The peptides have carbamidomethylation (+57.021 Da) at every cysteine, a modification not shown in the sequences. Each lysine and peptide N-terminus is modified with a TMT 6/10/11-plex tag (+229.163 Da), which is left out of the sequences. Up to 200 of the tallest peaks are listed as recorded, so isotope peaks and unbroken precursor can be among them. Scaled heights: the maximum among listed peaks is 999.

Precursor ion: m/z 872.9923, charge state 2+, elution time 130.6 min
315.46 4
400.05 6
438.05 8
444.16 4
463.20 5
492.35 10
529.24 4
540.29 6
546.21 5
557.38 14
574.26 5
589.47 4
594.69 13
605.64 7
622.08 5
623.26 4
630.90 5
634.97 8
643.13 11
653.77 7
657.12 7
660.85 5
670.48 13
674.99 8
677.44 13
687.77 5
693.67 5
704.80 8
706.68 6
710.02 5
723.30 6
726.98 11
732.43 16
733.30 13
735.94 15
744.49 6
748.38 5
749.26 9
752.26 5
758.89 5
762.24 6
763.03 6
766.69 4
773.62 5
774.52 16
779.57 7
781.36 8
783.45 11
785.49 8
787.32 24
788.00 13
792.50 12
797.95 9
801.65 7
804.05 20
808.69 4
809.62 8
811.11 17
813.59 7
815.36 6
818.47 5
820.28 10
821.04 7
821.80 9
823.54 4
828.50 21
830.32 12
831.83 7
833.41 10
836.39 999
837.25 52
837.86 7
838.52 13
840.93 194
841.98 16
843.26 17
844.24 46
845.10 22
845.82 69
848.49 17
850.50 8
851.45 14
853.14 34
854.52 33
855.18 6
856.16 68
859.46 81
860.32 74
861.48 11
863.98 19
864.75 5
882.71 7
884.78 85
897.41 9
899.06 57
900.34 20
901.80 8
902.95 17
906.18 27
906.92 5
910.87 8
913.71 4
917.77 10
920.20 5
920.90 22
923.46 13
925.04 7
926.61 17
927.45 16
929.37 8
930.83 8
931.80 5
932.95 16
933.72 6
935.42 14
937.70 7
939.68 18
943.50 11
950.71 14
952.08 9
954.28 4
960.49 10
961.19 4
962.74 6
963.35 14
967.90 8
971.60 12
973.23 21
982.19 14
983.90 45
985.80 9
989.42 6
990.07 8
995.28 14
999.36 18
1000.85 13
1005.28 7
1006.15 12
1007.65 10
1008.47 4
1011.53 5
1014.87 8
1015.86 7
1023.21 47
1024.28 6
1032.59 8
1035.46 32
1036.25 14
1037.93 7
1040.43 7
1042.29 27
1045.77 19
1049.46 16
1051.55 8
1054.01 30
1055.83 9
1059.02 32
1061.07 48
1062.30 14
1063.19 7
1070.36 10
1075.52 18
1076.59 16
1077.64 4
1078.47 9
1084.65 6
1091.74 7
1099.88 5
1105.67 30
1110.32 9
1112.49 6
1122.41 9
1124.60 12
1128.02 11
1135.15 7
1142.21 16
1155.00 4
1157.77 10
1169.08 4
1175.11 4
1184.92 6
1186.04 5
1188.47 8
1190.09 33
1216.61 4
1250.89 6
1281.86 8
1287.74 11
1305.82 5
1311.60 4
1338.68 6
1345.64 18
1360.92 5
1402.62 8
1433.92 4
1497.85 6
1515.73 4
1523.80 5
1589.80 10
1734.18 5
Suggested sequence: ITLLLM[Oxidation]ASQEPQR - 90%
Modified residues: oxidation on M6 | Formula: C73[13C]4H134N19[15N]O23S | Theoretical neutral mass: 1743.9756 Da | Intensity explained: 0% | Bonds covered: 0 of 12 | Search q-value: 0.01 | Protein: von Willebrand factor (VWF, P04275)
Ion assignments: none made

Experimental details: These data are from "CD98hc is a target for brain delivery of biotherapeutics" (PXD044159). This sample is of Homo sapiens origin. Enzyme used for proteolysis: trypsin. Mass spectrometer Orbitrap Fusion, fragmentation CID. Low-resolution MS/MS; allow 0.5 m/z on fragment masses.